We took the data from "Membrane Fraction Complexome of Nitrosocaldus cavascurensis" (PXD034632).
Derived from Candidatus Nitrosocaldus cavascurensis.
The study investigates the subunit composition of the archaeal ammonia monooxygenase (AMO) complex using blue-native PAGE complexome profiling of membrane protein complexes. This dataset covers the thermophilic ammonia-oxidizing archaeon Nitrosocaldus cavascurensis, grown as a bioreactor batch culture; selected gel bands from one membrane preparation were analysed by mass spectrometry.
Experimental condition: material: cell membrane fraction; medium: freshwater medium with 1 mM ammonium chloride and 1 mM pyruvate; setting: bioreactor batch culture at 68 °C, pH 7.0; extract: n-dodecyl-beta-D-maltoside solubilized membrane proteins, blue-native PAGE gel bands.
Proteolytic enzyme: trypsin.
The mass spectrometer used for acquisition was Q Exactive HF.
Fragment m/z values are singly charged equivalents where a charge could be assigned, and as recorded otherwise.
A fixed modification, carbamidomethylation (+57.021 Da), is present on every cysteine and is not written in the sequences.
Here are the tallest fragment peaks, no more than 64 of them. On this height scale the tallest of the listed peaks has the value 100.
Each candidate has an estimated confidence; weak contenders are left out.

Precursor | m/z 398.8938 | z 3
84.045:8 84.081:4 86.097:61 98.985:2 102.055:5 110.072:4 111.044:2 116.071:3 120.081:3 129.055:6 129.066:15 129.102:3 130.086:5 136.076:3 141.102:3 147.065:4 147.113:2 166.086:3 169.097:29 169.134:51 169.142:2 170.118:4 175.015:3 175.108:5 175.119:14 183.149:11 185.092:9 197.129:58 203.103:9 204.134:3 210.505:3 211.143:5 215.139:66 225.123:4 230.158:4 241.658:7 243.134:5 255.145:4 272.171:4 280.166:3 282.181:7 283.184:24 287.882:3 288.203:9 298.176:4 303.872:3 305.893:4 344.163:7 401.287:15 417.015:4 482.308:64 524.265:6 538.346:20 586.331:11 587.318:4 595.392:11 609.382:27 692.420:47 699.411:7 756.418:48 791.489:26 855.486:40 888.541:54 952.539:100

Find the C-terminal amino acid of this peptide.
Arginine (R).

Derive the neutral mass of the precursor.
1193.660 Da, obtained as 3 × (m/z − 1.00728).

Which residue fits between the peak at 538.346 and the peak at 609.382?
The spacing comes out at 71.036. That corresponds to alanine (A), residue mass 71.037.

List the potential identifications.
EIPVM[Oxidation]AHLLR (confidence 99%)

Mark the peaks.
Imm-E-18 = 84.045, Imm-L/I = 86.097, a1 = 102.055, Imm-H = 110.072, internal PV-28 = 169.134, y1 = 175.119, internal IP-28 = 183.149, internal PV = 197.129, internal IP = 211.143, a2 = 215.139, b2-18 = 225.123, b2 = 243.134, y2 = 288.203, internal PVM[Oxidation] = 344.163, y3 = 401.287, y4 = 538.346, y5 = 609.382, y6-64 = 692.420, y6 = 756.418, y7-64 = 791.489, y7 = 855.486, y8-64 = 888.541, y8 = 952.539